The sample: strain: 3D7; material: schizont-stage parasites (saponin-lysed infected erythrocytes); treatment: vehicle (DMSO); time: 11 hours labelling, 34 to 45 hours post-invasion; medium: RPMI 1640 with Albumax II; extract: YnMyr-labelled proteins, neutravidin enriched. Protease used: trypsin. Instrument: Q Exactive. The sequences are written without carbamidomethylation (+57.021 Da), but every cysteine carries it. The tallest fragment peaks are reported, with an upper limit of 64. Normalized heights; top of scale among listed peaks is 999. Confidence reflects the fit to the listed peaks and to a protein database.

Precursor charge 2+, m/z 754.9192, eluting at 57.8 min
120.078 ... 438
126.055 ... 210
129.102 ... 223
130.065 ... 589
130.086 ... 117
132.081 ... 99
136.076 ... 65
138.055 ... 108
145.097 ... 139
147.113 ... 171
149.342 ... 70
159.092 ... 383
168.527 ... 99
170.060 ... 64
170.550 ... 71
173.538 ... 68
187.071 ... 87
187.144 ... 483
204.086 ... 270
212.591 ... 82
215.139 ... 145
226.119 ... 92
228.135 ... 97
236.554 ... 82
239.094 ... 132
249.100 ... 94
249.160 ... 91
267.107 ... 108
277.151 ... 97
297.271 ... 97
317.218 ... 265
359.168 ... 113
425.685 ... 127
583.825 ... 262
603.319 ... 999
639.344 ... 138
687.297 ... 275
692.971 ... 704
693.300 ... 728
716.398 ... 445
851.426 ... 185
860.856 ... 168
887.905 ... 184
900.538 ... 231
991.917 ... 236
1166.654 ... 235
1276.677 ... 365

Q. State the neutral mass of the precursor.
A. The m/z less the proton mass (1.00728), all multiplied by 2, is 1507.824 Da.

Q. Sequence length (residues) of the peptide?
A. It contains 13 residues.

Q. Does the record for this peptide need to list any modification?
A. Negative.

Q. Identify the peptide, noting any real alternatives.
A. TLQHELEIVEGIK (prob. 99%)

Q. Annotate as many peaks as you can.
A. 147.113: y1; 317.218: y3; 900.538: y8; 583.825: y10(2+); 215.139: b2; 851.426: b7; 129.102: y1-18; 130.086: y1-17; 639.344: y11-17(2+); 187.144: a2

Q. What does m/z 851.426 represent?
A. The peak at m/z 851.426 is b7: the first 7 residues (TLQHELE), charge 1+.

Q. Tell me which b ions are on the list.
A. b2 and b7.

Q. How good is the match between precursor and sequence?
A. Referenced to the computed m/z of 754.9196, the error is -0.5 ppm.

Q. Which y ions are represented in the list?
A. y1, y3, y8 and y10.